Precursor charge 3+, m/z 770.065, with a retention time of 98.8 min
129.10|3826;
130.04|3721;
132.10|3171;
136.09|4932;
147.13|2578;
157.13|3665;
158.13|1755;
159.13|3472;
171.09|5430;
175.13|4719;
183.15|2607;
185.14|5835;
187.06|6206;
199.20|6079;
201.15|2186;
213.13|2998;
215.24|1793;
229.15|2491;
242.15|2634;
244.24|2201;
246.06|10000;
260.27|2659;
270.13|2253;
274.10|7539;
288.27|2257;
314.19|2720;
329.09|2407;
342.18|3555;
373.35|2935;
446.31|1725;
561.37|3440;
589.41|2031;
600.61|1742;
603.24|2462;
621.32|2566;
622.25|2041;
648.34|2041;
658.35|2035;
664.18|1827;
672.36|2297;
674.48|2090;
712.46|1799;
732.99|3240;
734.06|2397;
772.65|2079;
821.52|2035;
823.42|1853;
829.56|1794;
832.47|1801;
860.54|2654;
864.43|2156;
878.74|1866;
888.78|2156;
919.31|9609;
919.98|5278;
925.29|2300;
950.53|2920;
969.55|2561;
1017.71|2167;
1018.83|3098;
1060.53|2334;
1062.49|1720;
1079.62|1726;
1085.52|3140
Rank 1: SWPTPSGEHIDQISSALELLK (strong, 90%)
Chemical formula: C103H162N26O34
Monoisotopic mass: 2307.1747 Da
Share of listed intensity explained: 26%
Cleavages seen: 7 of 20
Source protein: Thymidylate synthase (thyA, A0QVR9)
Protein positions: 103-123
Neutral mass: 2307.173 Da
Stretches of unproven order: S1-W2, P5-I13, S14-E18
What each peak is: {"129.10": "y(1)-H2O", "147.13": "y(1)", "159.13": "immonium W", "242.15": "y(2)-H2O", "246.06": "a(2)", "260.27": "y(2)", "274.10": "b(2)", "373.35": "y(3)", "860.54": "y(8)", "919.31": "y(17)++", "969.55": "y(18)++"}

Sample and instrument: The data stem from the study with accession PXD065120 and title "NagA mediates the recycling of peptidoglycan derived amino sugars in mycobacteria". Sample species: Mycolicibacterium smegmatis. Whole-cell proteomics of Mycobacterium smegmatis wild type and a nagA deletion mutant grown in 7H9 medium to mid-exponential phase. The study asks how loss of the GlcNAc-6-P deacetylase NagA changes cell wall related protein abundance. Sample details: material: whole cells; medium: Middlebrook 7H9; time: mid-exponential phase (OD600 0.8); genotype: wild type. Protease used: trypsin. Instrument for these spectra: Orbitrap Fusion. Fragment tolerance: 0.5 m/z.